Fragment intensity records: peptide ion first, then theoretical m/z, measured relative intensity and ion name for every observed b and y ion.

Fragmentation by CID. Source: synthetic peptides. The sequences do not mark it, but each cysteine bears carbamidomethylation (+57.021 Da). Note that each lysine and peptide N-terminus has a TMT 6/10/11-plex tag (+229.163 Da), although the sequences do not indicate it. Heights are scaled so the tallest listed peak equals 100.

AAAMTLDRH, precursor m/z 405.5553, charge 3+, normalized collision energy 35
156.077/23 y1+
156.593/2 y2++
214.106/1 y3++
270.648/13 y4++
312.178/11 y2+
321.172/23 y5++
372.244/3 b2+
386.692/29 y6++
427.205/33 y3+
443.282/34 b3+
457.729/3 y8++
530.295/100 b8++
540.289/31 y4+
574.322/29 b4+
641.337/22 y5+
675.370/14 b5+
903.481/3 b7+

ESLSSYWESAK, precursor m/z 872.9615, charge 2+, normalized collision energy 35
359.213/36 b1+
376.276/51 y1+
446.245/48 b2+
447.313/31 y2+
534.345/100 y3+
559.329/43 b3+
646.361/55 b4+
663.387/55 y4+
733.393/42 b5+
849.467/95 y5+
896.456/46 b6+
1012.530/48 y6+
1082.536/40 b7+
1099.562/57 y7+
1186.594/82 y8+
1211.578/84 b8+
1298.610/26 b9+
1299.678/34 y9+
1369.647/26 b10+
1386.710/56 y10+

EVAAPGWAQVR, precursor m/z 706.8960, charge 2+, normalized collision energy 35
274.187/2 y2+
330.185/3 y5++
358.696/2 y6++
359.213/21 b1+
402.246/3 y3+
407.222/1 y7++
442.741/2 y8++
458.281/15 b2+
473.283/4 y4+
478.259/1 y9++
527.793/3 y10++
529.318/27 b3+
600.355/46 b4+
659.362/6 y5+
697.408/100 b5+
716.384/4 y6+
754.430/5 b6+
813.437/42 y7+
884.474/16 y8+
940.509/7 b7+
955.511/24 y9+
1011.546/8 b8+
1054.579/19 y10+
1139.605/6 b9+
1238.673/15 b10+

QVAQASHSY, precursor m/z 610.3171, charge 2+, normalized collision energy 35
182.081/2 y1+
247.106/1 y4++
269.113/4 y2+
282.624/1 y5++
358.229/4 b1+
382.172/1 y7++
406.172/8 y3+
431.706/3 y8++
457.297/4 b2+
476.264/34 b7++
493.204/5 y4+
519.780/100 b8++
528.334/22 b3+
564.241/9 y5+
656.393/7 b4+
727.430/17 b5+
763.337/2 y7+
814.462/37 b6+
862.405/3 y8+
951.521/3 b7+

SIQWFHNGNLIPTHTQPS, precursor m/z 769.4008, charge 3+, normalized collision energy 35
331.161/2 y3+
430.286/4 b2+
514.779/12 b6++
554.293/4 y10++
558.345/14 b3+
569.268/6 y5+
571.801/26 b7++
600.312/14 b8++
639.826/4 y12++
657.333/58 b9++
670.315/6 y6+
708.355/12 y13++
713.875/100 b10++
744.424/24 b4+
781.889/46 y14++
818.943/6 b12++
869.467/10 b13++
880.452/12 y8+
891.493/28 b5+
937.997/14 b14++
938.958/2 y16++
988.521/12 b15++
993.536/4 y9+
995.500/6 y17++
1028.552/10 b6+
1052.550/68 b16++
1107.579/2 y10+
1164.601/8 y11+
1278.644/4 y12+
1539.827/6 b11+

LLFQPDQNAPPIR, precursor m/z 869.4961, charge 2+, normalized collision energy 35
343.254/26 b1+
385.256/3 y3+
455.741/2 y8++
456.338/34 b2+
482.309/19 y4+
553.346/6 y5+
603.407/35 b3+
667.389/3 y6+
731.465/70 b4+
795.447/100 y7+
828.518/3 b5+
910.474/4 y8+
943.545/71 b6+
1007.527/83 y9+
1071.604/4 b7+
1135.585/19 y10+
1185.646/8 b8+
1256.684/28 b9+
1282.654/37 y11+
1353.736/1 b10+
1395.738/23 y12+
1563.873/4 b12+

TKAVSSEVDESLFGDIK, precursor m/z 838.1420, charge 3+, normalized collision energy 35
331.218/1 b1+
344.742/1 b2++
376.276/16 y1+
380.260/2 b3++
429.794/5 b4++
473.310/6 b5++
489.360/41 y2+
516.826/4 b6++
581.348/34 b7++
604.387/12 y3+
630.882/25 b8++
661.408/59 y4+
688.476/100 b2+
752.917/61 b10++
759.513/2 b3+
796.433/64 b11++
808.477/70 y5+
852.975/37 b12++
858.581/3 b4+
912.975/8 y15++
921.561/16 y6+
926.509/44 b13++
945.613/3 b5+
955.020/21 b14++
1008.593/16 y7+
1012.533/42 b15++
1032.645/1 b6+
1069.075/15 b16++
1091.604/1 y16++
1137.635/13 y8+
1161.688/4 b7+
1252.662/9 y9+
1260.756/3 b8+
1351.731/3 y10+
1375.783/3 b9+
1504.826/2 b10+
1591.858/1 b11+
1654.837/1 y13+

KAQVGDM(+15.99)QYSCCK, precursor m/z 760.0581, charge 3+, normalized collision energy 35
376.276/6 y1+
393.766/12 b3++
443.300/6 b4++
471.810/6 b5++
529.324/100 b6++
536.306/19 y2+
602.842/6 b7++
666.871/25 b8++
696.337/25 y3+
697.291/6 y9++
748.403/12 b9++
783.369/44 y4+
791.919/12 b10++
946.432/25 y5+
1057.641/6 b6+
1221.526/19 y7+

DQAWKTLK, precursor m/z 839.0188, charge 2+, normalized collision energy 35
345.197/10 b1+
376.276/12 y1+
473.256/9 b2+
474.336/3 y4++
489.360/6 y2+
544.293/12 b3+
567.376/7 y5++
590.407/13 y3+
594.843/3 b6++
602.895/5 y6++
651.385/5 b7++
666.924/100 y7++
730.372/7 b4+
947.665/14 y4+
1087.630/12 b5+
1133.745/12 y5+
1188.678/6 b6+
1204.782/7 y6+
1301.762/9 b7+
1332.840/9 y7+

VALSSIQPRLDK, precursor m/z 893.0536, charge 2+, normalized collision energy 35
329.239/8 b1+
376.276/37 y1+
400.276/16 b2+
491.303/3 y2+
513.360/15 b3+
591.364/4 b9++
593.361/3 y8++
600.392/6 b4+
604.387/4 y3+
636.877/3 y9++
687.424/8 b5+
693.419/3 y10++
705.419/100 b11++
728.938/4 y11++
760.488/2 y4+
800.508/10 b6+
857.541/21 y5+
928.567/21 b7+
985.599/9 y6+
1098.683/7 y7+
1181.720/2 b9+
1185.715/10 y8+
1272.747/21 y9+
1294.804/2 b10+
1385.831/13 y10+
1409.831/60 b11+
1456.869/24 y11+

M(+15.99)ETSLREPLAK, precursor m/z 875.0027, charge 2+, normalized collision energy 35
376.276/44 y1+
377.206/8 b1+
447.313/21 y2+
506.248/8 b2+
546.781/3 b7++
560.397/3 y3+
571.858/15 y8++
607.296/5 b3+
622.382/62 y9++
657.450/100 y4+
686.904/5 y10++
687.368/13 b10++
786.492/31 y5+
807.412/10 b5+
942.593/13 y6+
963.513/10 b6+
1055.677/8 y7+
1092.556/28 b7+
1142.709/8 y8+
1243.757/23 y9+
1302.693/8 b9+
1372.800/18 y10+
1373.730/21 b10+